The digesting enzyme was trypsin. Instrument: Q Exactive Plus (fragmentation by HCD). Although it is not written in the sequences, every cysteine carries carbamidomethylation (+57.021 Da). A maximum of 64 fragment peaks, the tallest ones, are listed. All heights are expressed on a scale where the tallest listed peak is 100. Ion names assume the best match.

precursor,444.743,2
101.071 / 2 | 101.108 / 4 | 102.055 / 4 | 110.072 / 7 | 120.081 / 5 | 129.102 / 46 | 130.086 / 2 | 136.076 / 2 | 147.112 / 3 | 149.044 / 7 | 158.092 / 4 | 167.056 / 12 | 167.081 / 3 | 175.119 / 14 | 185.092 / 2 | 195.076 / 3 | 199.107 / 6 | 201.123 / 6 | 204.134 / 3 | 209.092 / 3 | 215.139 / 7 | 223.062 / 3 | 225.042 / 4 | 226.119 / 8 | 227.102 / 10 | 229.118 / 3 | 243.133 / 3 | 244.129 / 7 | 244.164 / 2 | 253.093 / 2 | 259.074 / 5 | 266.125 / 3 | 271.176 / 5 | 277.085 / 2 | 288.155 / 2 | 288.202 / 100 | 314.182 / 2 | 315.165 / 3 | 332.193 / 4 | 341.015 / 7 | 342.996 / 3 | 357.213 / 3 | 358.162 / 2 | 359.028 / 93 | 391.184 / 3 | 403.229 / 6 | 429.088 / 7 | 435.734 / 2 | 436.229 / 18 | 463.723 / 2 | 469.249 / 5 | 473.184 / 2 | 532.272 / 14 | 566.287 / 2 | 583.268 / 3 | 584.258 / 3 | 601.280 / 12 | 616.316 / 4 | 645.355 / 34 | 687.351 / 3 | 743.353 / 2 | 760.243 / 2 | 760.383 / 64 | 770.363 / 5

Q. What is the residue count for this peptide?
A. The peptide is 7 residues long.

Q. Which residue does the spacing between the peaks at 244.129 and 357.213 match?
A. A difference of 113.084 is observed; it matches leucine or isoleucine (L/I), residue mass 113.084.

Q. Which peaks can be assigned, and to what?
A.
175.119: y1
288.202: y2
403.229: y3
532.272: y4
645.355: y5
760.383: y6
244.129: b2
357.213: b3
601.280: b5
158.092: y1-NH3
271.176: y2-NH3
743.353: y6-NH3
226.119: b2-H2O
227.102: b2-NH3
583.268: b5-H2O
584.258: b5-NH3
101.108: a1
435.734: precursor-H2O^2
436.229: precursor-NH3^2
201.123: int. DI-CO
229.118: int. DI
358.162: int. DIE
473.184: int. DIED
102.055: immonium E

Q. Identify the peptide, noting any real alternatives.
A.
1. KDIEDLR	very strong, 99%
Looks chimeric with: LEM(+15.99)EQAFHQGK [z=3] - y1 147.112, y2 204.134, b2 243.133, y3 332.193, y4 469.249, y5 616.316, y6 687.351